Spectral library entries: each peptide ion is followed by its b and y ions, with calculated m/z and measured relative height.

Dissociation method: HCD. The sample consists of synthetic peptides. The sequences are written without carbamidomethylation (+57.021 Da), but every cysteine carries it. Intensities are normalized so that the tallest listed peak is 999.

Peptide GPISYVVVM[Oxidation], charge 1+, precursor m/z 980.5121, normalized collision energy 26
716.398 , 999 b7
617.329 , 829 b6
815.466 , 480 b8
463.258 , 240 y4
265.122 , 230 y2
518.261 , 180 b5
364.190 , 160 y3
268.166 , 120 b3
626.322 , 90 y5
166.053 , 80 y1
355.198 , 80 b4
713.354 , 70 y6
155.081 , 30 b2

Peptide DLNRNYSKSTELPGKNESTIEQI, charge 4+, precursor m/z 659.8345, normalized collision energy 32
132.102 , 999 y1
711.355 , 777 b12^2
654.813 , 477 b11^2
712.350 , 366 b19^3
863.401 , 333 b7
260.160 , 322 y2
776.369 , 322 b6
539.767 , 166 b9^2
613.305 , 166 b5
788.392 , 155 b14^2
852.439 , 144 b15^2
991.496 , 144 b8
1068.022 , 144 b19^2
590.291 , 133 b10^2
649.657 , 133 b17^3
973.982 , 122 b17^2
229.118 , 111 b2
499.262 , 100 b4
750.045 , 67 b20^3
909.461 , 67 b16^2
1017.498 , 67 b18^2
1069.534 , 67 y19^2
1124.564 , 67 b20^2
1421.702 , 67 b12
496.251 , 55 b8^2
678.668 , 55 b18^3
729.378 , 55 y13^2
759.881 , 55 b13^2
389.203 , 44 y3
608.314 , 44 y11^2
606.643 , 33 b16^3
765.392 , 33 y20^3
343.161 , 22 b3
388.688 , 22 b6^2

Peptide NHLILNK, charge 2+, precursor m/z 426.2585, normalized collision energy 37
252.109 , 999 b2
365.193 , 809 b3
261.156 , 390 y2
147.113 , 290 y1
478.277 , 250 b4
374.240 , 230 y3

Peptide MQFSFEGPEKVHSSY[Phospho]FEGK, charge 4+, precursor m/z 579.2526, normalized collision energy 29
772.843 , 999 y13^2
685.635 , 719 y17^3
260.106 , 569 b2
744.332 , 380 y12^2
723.299 , 370 b18^3
515.564 , 360 y13^3
204.134 , 330 y2
954.414 , 330 y16^2
636.612 , 300 y16^3
607.601 , 270 y15^3
910.898 , 270 y15^2
837.364 , 240 y14^2
1034.398 , 150 y8
897.339 , 140 y7
631.284 , 110 y10^2
810.307 , 110 y6
517.703 , 100 y8^2
496.557 , 60 y12^3
147.113 , 50 y1
567.237 , 50 y9^2
695.806 , 50 y11^2
728.321 , 50 y18^3
1133.466 , 50 y9
407.175 , 40 b3
494.207 , 40 b4
641.275 , 40 b5